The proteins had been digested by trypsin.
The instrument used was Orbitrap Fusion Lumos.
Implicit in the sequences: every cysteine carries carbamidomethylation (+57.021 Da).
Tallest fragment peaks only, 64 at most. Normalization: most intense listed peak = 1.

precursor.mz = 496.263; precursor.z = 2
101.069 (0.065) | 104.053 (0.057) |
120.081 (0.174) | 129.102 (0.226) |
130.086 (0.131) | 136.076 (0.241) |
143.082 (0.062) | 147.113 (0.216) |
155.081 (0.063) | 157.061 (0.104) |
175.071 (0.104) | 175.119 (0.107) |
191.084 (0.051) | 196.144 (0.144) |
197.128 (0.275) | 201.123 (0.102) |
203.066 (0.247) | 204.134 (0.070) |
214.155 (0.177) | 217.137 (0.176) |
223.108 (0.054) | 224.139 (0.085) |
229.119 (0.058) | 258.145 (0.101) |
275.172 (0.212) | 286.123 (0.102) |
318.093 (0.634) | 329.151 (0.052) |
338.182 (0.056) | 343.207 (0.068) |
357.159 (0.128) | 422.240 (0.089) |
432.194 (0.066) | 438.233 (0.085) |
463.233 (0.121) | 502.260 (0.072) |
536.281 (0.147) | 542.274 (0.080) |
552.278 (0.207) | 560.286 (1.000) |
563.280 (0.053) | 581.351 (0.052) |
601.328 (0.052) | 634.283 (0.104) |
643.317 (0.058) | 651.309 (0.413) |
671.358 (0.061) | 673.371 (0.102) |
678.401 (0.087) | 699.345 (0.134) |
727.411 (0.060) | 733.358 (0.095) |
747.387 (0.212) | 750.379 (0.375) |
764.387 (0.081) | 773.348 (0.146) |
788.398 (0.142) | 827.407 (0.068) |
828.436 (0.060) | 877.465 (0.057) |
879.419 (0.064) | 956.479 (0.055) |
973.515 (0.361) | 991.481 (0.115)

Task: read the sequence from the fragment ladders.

The precursor appears at m/z 496.263 with charge 2+; its neutral mass is 990.511 Da.

y ladder, starting at 19.018 for water plus a proton, read from the C-terminus:
y1 147.113: +128.095 = K
y2 275.172: +128.059 = Q
y3 422.240: +147.068 = F
y4 536.281: +114.041 = N
y5 651.309: +115.028 = D
y6 750.379: +99.070 = V
End of the y ladder to MH+: 241.14 = a gap (could be L/I + Q, in either order)

Partial sequence: [241.14]VDNFQK.

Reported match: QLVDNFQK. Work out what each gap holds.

QL weighs 241.143, for the gap of 241.14.
Whole peptide: calculated 990.513 Da, measured 990.511.

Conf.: very high, 99%
Assignments:
- Imm-F, 120.081
- y1-H2O, 129.102
- y1-NH3, 130.086
- y1, 147.113
- a2, 214.155
- b2-H2O, 224.139
- y2-NH3, 258.145
- y2, 275.172
- y3, 422.240
- b4-H2O, 438.233
- y4, 536.281
- b5-H2O, 552.278
- y5-NH3, 634.283
- y5, 651.309
- b6-H2O, 699.345
- y6-NH3, 733.358
- y6, 750.379
- b7-H2O, 827.407
Likely co-fragmented peptide: SDDLPGMAGK, charge 2, m/z 495.73; its peaks: b2 203.066, y2 204.134, b3 318.093, y5 463.233, y6 560.286, y7 673.371, y8 788.398